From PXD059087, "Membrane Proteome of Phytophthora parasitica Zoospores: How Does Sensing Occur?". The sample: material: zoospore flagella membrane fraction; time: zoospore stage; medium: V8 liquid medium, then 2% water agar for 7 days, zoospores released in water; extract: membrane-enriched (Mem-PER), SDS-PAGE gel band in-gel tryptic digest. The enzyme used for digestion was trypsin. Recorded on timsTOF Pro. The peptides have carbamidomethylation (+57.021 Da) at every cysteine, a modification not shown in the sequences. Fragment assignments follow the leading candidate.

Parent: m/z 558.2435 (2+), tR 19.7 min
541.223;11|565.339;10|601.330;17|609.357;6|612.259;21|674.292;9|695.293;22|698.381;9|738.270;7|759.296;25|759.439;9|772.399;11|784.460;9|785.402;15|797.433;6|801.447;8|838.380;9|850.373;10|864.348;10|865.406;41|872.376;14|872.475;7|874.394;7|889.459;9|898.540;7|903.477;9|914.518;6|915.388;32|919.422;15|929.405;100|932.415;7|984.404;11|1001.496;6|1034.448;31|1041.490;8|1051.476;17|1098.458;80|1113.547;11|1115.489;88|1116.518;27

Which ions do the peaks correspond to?
612.259 [y4]; 759.296 [y5]; 872.376 [y6]; 929.405 [y7]; 695.293 [y5-CH4SO]

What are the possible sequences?
WGLM[Oxidation]CYNR
Confidence in the match: 0.99
Also possible: none in contention

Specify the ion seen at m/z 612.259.
The ion observed at m/z 612.259 is y4. It represents the last 4 residues (CYNR), charge 1+.

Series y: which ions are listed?
y4, y5, y6 and y7.

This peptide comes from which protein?
Cellulose synthase 3 (CesA3, W2K5C6), residues 230 to 237 (other genes whose proteins hold it: 2).

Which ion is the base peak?
At m/z 929.405: y7, corresponding to the last 7 residues (GLMCYNR), charge 1+.